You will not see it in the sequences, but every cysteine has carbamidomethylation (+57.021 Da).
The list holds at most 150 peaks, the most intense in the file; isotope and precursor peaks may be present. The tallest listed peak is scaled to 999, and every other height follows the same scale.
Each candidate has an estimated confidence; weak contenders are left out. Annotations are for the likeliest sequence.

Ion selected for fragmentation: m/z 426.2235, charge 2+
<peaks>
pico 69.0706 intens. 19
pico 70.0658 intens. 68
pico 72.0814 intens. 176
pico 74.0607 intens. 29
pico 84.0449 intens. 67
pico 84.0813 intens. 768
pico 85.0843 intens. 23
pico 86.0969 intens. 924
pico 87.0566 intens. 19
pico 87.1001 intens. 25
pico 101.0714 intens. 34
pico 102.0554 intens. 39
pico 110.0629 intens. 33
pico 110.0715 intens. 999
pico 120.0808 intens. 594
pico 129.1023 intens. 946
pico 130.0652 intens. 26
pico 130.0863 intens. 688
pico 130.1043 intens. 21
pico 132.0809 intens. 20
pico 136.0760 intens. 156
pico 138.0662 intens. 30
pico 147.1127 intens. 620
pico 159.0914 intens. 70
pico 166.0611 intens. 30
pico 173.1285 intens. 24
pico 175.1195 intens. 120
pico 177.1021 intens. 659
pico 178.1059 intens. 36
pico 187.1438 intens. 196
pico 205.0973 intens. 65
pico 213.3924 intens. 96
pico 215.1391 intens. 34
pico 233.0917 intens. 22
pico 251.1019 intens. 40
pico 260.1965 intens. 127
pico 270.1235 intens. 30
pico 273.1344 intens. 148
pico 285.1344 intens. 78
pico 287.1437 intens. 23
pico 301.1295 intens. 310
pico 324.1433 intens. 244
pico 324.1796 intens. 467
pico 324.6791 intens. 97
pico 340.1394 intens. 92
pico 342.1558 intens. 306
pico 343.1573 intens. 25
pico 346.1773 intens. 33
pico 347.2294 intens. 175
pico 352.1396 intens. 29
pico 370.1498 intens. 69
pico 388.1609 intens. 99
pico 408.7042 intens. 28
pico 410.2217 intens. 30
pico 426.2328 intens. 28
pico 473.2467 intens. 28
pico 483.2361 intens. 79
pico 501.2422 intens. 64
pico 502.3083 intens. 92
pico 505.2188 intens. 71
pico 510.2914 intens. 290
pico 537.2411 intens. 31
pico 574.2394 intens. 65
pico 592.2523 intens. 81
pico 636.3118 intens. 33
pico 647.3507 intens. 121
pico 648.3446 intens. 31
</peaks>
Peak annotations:
  147.11 y1 +K
  260.20 y2 +L
  347.23 y3 +S
  510.29 y4 +Y
  647.35 y5 +H
  324.18 y5^2
  205.10 b2 +GF
  342.16 b3 +H
  505.22 b4 +Y
  592.25 b5 +S
  129.10 y1-H2O
  130.09 y1-NH3
  324.14 b3-H2O
  574.24 b5-H2O
  177.10 a2
  233.09 internal YS-H2O
  251.10 internal YS
  273.13 internal HY-CO
  285.13 internal FH
  301.13 internal HY
  370.15 internal HYS-H2O
  388.16 internal HYS
  501.24 internal HYSL
  84.08 imm K-NH3
  86.10 imm L/I
  110.07 imm H
  120.08 imm F
  136.08 imm Y
  85.08 imm K-NH3 M+1
  87.10 imm L/I M+1
  130.10 y1-H2O M+1
  178.11 a2 M+1
  324.68 y5^2 M+1
  343.16 b3 M+1
Candidate: GFHYSLK
Certainty: 99%
Competing matches: none in contention
Mods: none
Elemental formula: C41H58N10O10
Mass error: -1.5 ppm
Bonds covered: 5 of 6
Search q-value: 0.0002
Species: Dreissena polymorpha
Precursor neutral mass: 850.432 Da
Order not shown by the fragments: G1-F2

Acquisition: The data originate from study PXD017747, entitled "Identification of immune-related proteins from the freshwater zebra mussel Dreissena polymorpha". The sample was prepared from Dreissena polymorpha. The proteins underwent trypsin digestion. The peptides were measured on Q Exactive HF.